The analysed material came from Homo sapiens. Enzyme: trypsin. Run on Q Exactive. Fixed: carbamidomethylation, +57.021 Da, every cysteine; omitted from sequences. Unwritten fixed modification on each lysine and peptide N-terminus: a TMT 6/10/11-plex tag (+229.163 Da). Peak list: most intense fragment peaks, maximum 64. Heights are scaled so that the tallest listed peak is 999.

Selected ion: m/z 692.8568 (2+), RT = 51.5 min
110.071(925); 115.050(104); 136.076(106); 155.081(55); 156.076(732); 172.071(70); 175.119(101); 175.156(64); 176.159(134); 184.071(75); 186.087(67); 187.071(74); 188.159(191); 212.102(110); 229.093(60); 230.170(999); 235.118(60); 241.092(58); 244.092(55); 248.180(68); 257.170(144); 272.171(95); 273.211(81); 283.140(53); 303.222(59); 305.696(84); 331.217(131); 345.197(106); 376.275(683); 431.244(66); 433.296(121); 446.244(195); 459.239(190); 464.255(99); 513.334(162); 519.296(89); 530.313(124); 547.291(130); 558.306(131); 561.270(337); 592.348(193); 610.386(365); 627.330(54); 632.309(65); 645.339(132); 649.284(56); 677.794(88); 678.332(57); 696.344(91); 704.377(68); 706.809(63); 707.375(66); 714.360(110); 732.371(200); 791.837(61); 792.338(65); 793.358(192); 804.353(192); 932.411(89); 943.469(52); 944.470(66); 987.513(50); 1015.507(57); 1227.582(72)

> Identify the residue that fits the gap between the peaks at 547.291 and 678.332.
Difference 131.041, in line with methionine (M) (residue mass 131.040).

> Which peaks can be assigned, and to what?
y1 (376.275) | y3 (592.348) | y4 (707.375) | b1 (331.217) | b3 (547.291) | b4 (678.332) | b5 (793.358) | a1 (303.222) | a3 (519.296) | tag ion (230.170)

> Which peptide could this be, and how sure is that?
TSEMN[Deamidated]TDK
Confidence: 99%

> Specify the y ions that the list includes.
y1, y3 and y4.

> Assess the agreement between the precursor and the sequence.
The error is +2.4 ppm relative to the theoretical m/z of 692.8551.

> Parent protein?
60S ribosomal export protein NMD3 (NMD3, Q96D46), residues 350 to 357.

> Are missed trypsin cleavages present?
None were missed.